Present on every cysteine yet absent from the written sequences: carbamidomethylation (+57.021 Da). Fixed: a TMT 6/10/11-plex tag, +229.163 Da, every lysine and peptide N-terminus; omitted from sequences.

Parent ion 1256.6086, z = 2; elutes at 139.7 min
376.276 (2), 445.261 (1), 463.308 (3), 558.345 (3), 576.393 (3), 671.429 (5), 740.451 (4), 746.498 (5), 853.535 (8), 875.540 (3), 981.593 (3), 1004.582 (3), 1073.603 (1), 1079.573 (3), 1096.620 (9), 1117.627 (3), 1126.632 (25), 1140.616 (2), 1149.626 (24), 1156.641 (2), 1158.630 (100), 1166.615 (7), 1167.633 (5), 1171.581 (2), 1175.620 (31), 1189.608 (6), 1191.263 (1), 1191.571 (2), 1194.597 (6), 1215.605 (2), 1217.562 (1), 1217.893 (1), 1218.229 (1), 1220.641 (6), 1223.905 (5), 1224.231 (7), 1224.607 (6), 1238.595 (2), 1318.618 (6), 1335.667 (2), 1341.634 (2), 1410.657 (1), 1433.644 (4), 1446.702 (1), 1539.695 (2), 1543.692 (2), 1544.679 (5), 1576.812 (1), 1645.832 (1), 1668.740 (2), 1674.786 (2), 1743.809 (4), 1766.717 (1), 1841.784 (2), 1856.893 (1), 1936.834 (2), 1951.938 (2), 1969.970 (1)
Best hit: SQLLS[Phospho]IQDM[Oxidation]S[Phospho]EEGLLSK, probability 99%
Mods: phosphorylation on S5, oxidation on M9 and phosphorylation on S10; Calculated mass: 2511.1986 Da; Matched intensity: 34%
Peak labels: 376.276 is y1, 445.261 is b2, 463.308 is y2, 558.345 is b3, 576.393 is y3, 671.429 is b4, 740.451 is b5-H3PO4, 746.498 is y5, 853.535 is b6-H3PO4, 875.540 is y6, 981.593 is b7-H3PO4, 1004.582 is y7, 1073.603 is y8-H3PO4, 1079.573 is b7, 1096.620 is b8-H3PO4, 1171.581 is y8, 1194.597 is b8, 1220.641 is y9-H3PO4, 1224.607 is precursor-CH4SO++, 1318.618 is y9, 1335.667 is y10-H3PO4, 1341.634 is b9, 1410.657 is b10-H3PO4, 1433.644 is y10, 1539.695 is b11-H3PO4, 1543.692 is y11-H2O, 1544.679 is y11-NH3, 1576.812 is y12-H3PO4, 1668.740 is b12-H3PO4, 1674.786 is y12, 1743.809 is y13-H3PO4, 1766.717 is b12, 1841.784 is y13, 1856.893 is y14-H3PO4, 1936.834 is b14, 1951.938 is b15-H3PO4, 1969.970 is y15-H3PO4

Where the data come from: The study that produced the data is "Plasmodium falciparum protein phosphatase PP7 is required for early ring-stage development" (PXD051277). The sample originates from Plasmodium falciparum 3D7. The protein sample was treated with trypsin for digestion. Spectra were recorded on Orbitrap Eclipse using CID fragmentation.